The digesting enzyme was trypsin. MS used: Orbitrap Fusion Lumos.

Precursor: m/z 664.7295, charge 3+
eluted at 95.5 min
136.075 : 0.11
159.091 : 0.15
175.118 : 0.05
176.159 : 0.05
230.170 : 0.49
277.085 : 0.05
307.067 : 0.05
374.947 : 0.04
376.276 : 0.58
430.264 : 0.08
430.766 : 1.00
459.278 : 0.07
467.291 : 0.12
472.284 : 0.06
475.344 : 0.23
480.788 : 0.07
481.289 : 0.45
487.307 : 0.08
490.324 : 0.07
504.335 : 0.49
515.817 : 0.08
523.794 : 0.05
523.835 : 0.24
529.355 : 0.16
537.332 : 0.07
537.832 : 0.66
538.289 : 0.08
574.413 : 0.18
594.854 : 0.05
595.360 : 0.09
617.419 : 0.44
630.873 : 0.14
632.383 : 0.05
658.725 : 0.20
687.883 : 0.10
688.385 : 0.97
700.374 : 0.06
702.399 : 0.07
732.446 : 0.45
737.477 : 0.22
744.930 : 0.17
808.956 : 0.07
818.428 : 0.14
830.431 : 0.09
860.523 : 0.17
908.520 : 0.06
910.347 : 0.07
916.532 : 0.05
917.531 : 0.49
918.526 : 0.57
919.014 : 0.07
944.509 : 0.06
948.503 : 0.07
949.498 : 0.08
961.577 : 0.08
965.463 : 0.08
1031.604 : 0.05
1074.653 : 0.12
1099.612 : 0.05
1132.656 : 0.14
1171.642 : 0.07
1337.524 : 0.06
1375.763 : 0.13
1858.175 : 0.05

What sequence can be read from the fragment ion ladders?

The 3+ precursor at m/z 664.7295 corresponds to a neutral mass of 1991.167 Da.

Reading the y ions from the C-terminus, with water plus a proton (19.018) as the start:
y1 376.276: +357.258 = K(+229.16)
y2 504.335: +128.059 = Q
y3 617.419: +113.084 = L/I
y4 732.446: +115.027 = D
y5 918.526: +186.080 = W
y6 1031.604: +113.078 = L/I
y7 1132.656: +101.052 = T
The gap from the last y ion to the whole peptide (MH+) is 859.52, which corresponds to an unresolved gap

Starting from a proton (1.007), the b series reads from the N-terminus:
b ion 860.523: +859.516 = an unresolved gap
b ion 961.577: +101.054 = T
b ion 1074.653: +113.076 = L/I
b ion 1375.763: +301.110 = a gap, perhaps D + W
Last b -> MH+ - H2O (whole peptide): 598.40 = an unresolved gap

What the steps support is [859.516]TLWDLQK(+229.16); they leave the rest open. Read L as L or I.

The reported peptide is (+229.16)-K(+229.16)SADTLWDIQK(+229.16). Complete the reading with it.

The gap of 859.516 is (+229.16)-K(+229.16)SAD, calculated 859.517.
Total: 1991.166 Da calculated, 1991.167 Da from the precursor.

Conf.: near certain
Assignments: 376.276 [y1] | 504.335 [y2] | 617.419 [y3] | 732.446 [y4] | 918.526 [y5] | 1031.604 [y6] | 1132.656 [y7] | 860.523 [b4] | 430.766 [b4++] | 961.577 [b5] | 481.289 [b5++] | 1074.653 [b6] | 537.832 [b6++] | 630.873 [b7++] | 1375.763 [b8] | 688.385 [b8++] | 744.930 [b9++] | 808.956 [b10++] | 487.307 [y2-NH3] | 472.284 [b5-H2O++] | 658.725 [precursor-H2O+++] | 159.091 [W immonium] | 230.170 [whole tag]